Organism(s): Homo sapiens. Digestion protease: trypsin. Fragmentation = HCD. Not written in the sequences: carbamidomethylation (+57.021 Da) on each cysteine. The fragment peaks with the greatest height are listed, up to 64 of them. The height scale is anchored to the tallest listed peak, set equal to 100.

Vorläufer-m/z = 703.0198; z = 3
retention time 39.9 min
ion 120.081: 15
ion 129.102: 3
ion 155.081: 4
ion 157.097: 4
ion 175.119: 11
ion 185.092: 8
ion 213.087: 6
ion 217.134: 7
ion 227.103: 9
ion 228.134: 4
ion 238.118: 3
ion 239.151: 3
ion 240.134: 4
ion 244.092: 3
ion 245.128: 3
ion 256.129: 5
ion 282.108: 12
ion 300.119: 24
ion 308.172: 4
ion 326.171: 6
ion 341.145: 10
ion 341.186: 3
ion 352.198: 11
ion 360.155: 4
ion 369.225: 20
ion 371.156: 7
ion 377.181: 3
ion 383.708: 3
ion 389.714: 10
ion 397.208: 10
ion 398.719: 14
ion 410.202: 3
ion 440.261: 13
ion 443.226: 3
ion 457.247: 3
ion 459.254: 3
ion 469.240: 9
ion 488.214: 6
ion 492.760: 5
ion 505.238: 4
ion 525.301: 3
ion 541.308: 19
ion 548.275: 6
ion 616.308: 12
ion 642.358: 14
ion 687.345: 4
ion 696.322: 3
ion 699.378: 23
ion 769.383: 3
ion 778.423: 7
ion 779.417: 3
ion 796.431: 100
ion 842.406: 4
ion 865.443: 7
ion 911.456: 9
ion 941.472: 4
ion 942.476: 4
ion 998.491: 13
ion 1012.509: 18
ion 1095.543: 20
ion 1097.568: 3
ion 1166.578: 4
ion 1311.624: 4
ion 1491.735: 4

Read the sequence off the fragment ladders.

The neutral mass calculated from the precursor m/z 703.0198 and charge 3+ is 2106.038 Da.

y series | from C-terminus | start H2O + H+ (19.018):
y1 175.119: +156.101 = R
y3 369.225: +194.106 = possibly P + P
y4 440.261: +71.036 = A
y5 541.308: +101.047 = T
y6 642.358: +101.050 = T
y7 699.378: +57.020 = G
y8 796.431: +97.053 = P
y9 911.456: +115.025 = D
y10 998.491: +87.035 = S
y11 1095.543: +97.052 = P
y12 1166.578: +71.035 = A
y(n) 1491.735: +325.157 = a gap (residues unknown)
Remainder from the last y ion to MH+: 615.31 = a gap (residues unknown)

b ladder from the N-terminus, baseline proton = 1.007:
b2 245.128: +244.121 = a gap that may be F + P, or L/I + M (this step gives no order)
b3 360.155: +115.027 = D
b4 488.214: +128.059 = Q
b5 616.308: +128.094 = K
b7 842.406: +226.098 = a gap that may be E + P (this step gives no order)
b8 941.472: +99.066 = V
b9 1012.509: +71.037 = A
b(n) 1311.624: +299.115 = a gap (residues unknown)

These steps get as far as (244.121 Da)DQK(226.098 Da)VAPSDPGTTA(194.106 Da)R, leaving the gaps open.

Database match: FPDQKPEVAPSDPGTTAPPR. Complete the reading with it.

The gap of 244.121 is FP, calculated 244.121.
The gap of 226.098 is PE, calculated 226.095.
The gap of 194.106 is PP, calculated 194.106.
Whole peptide: calculated 2106.038 Da, measured 2106.038.

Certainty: 99%
Fragment ions: 175.119 y1, 369.225 y3, 440.261 y4, 541.308 y5, 642.358 y6, 699.378 y7, 796.431 y8, 398.719 y8++, 911.456 y9, 998.491 y10, 1095.543 y11, 548.275 y11++, 1166.578 y12, 1491.735 y15, 245.128 b2, 360.155 b3, 488.214 b4, 616.308 b5, 842.406 b7, 941.472 b8, 1012.509 b9, 1311.624 b12, 352.198 y3-NH3, 341.186 y7-H2O++, 778.423 y8-H2O, 389.714 y8-H2O++, 865.443 y17-H2O++, 217.134 a2, 155.081 int(PG), 157.097 int(PS-CO), 185.092 int(PS), 213.087 int(PD), 227.103 int(PE), 238.118 int(APS-H2O), 244.092 int(DQ), 256.129 int(APS), 282.108 int(PSD-H2O), 300.119 int(PSD), 326.171 int(PEV), 341.145 int(PDQ), 371.156 int(APSD), 397.208 int(PEVA), 469.240 int(PDQK), 120.081 immonium F, 942.476 b8 isotope